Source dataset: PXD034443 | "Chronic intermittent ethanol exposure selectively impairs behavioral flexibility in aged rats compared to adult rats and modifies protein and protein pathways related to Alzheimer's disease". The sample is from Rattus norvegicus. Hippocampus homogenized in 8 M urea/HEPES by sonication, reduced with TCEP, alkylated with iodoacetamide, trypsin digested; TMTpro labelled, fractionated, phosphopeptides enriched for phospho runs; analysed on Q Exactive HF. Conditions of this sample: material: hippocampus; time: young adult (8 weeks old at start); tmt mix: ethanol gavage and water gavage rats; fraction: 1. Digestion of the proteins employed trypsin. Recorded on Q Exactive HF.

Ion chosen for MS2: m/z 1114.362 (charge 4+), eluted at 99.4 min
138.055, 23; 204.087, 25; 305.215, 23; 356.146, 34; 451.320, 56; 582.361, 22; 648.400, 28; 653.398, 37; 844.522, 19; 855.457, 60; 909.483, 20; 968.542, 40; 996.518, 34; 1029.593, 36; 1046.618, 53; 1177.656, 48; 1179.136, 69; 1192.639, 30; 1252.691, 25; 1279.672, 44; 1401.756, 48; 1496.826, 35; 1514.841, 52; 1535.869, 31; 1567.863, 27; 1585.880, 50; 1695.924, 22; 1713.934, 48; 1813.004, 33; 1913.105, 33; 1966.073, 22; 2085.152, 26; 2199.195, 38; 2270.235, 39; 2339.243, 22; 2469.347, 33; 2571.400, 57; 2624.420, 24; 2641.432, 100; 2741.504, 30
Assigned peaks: 305.22 (tag ion); 356.15 (int. PEE); 451.32 (y1); 582.36 (y2); 648.40 (b3); 653.40 (y3); 844.52 (b5); 855.46 (y5); 968.54 (y6); 1029.59 (b7-17); 1046.62 (b7); 1177.66 (y8-18); 1179.14 (y17^2); 1252.69 (y9); 1401.76 (b10); 1496.83 (b11-18); 1514.84 (b11); 1567.86 (b12-18); 1585.88 (b12); 1695.92 (b13-18); 1713.93 (b13); 1813.00 (b14); 1913.11 (y12); 2085.15 (y14); 2199.20 (y15); 2270.24 (y16); 2339.24 (y17-18); 2571.40 (y19); 2624.42 (y20-18); 2741.50 (y21)
Plausible peptides:
1) QSK[TMTpro]PVTTPEEIAQVATISANGDK[TMTpro]DIGNIISDAMK[TMTpro] [99%]
Theoretical neutral mass: 4453.4196 Da | Share of listed intensity explained: 76% | Cleavages seen: 20 of 33 | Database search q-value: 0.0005 | Neutral mass: 4453.419 Da | Stretches of unproven order: Q1-K3, P4-V5, P8-E10, T16-I17, G21-D22, K23-I25, G26-I28, S30-D31